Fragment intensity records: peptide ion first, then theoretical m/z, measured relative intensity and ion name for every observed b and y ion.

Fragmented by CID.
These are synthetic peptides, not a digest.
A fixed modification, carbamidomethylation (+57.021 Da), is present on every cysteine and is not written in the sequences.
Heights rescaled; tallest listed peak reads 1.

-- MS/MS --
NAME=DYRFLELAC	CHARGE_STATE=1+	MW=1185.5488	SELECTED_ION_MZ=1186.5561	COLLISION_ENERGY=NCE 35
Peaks
435.199=0.01 [b3]
695.351=0.02 [b5]
824.394=0.10 [b6]
908.466=0.02 [y7]
937.478=0.04 [b7]
1008.515=0.13 [b8]
1071.529=1.00 [y8]

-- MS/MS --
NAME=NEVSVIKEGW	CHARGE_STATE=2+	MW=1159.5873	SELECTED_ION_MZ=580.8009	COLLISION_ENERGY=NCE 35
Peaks
205.097=0.09 [y1]
244.093=0.33 [b2]
262.119=0.04 [y2]
343.161=0.57 [b3]
391.161=0.03 [y3]
430.193=0.12 [b4]
450.245=0.02 [b8^2]
459.258=0.04 [y8^2]
478.756=0.06 [b9^2]
519.256=0.41 [y4]
523.779=0.03 [y9^2]
529.262=0.12 [b5]
632.340=0.61 [y5]
642.346=0.18 [b6]
731.409=0.22 [y6]
770.441=0.03 [b7]
818.441=1.00 [y7]
899.483=0.09 [b8]
917.509=0.50 [y8]
956.505=0.15 [b9]

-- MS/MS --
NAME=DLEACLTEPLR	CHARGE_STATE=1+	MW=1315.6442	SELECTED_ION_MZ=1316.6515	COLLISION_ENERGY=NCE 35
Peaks
385.256=0.06 [y3]
514.298=0.01 [y4]
615.346=0.01 [y5]
702.313=0.01 [b6]
728.430=0.03 [y6]
888.461=0.03 [y7]
932.403=0.02 [b8]
959.498=0.49 [y8]
1088.541=0.03 [y9]
1201.625=1.00 [y10]

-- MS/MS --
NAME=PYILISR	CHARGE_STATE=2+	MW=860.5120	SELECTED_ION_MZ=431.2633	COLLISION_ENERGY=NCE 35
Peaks
175.119=0.03 [y1]
261.123=0.53 [b2]
262.151=0.17 [y2]
374.207=0.26 [b3]
375.235=0.31 [y3]
487.292=0.10 [b4]
488.319=0.60 [y4]
600.376=0.04 [b5]
601.403=1.00 [y5]
764.466=0.16 [y6]